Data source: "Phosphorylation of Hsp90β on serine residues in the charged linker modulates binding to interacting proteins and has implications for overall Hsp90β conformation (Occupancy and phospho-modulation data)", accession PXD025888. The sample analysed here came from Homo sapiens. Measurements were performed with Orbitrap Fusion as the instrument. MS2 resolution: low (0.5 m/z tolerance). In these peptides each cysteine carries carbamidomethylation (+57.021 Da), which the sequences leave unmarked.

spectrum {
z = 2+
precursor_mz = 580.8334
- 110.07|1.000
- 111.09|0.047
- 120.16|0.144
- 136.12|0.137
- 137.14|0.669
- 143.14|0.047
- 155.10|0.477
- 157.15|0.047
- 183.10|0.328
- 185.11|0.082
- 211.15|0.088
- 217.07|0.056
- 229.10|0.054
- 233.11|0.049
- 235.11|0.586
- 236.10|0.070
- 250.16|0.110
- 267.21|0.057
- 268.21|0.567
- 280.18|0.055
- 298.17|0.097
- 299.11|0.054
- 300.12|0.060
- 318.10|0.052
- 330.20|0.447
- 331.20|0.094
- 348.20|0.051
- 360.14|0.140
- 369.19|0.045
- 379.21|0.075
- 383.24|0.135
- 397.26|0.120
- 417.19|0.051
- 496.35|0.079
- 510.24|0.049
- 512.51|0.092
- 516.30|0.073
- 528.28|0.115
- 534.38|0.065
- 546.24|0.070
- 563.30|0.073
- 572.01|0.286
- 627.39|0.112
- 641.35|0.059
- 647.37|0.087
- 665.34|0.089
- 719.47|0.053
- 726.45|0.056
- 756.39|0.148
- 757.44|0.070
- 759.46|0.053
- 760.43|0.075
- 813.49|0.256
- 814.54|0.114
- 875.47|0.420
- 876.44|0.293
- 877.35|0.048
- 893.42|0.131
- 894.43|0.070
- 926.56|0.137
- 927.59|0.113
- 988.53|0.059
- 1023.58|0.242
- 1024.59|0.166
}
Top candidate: HPLSVMLDLK[Label:13C(6)15N(2)] (prob. 99%)
Modified residues: a heavy SILAC label on K10
Chemical formula: C46[13C]6H89N11[15N]2O14S
Mass error: +0.7 ppm
Cleavages seen: 9 of 9
Protein's organism: Homo sapiens
Observed mass: 1159.652 Da
Stretches of unproven order: none
Fragment ions:
y_1-H2O: 137.14
y_1: 155.10
b_2-H2O: 217.07
b_2: 235.11
y_2-H2O: 250.16
y_2: 268.21
b_3-H2O: 330.20
b_3: 348.20
y_3: 383.24
b_4-H2O: 417.19
y_4: 496.35
y_9++: 512.51
b_5-H2O: 516.30
b_5: 534.38
prec-H2O++: 572.01
y_5: 627.39
b_6-H2O: 647.37
b_6: 665.34
y_6: 726.45
b_7-H2O: 760.43
y_7: 813.49
y_7 13C: 814.54
b_8-H2O: 875.47
b_8-H2O 13C: 876.44
b_8: 893.42
b_8 13C: 894.43
y_8: 926.56
b_9-H2O: 988.53
y_9: 1023.58
y_9 13C: 1024.59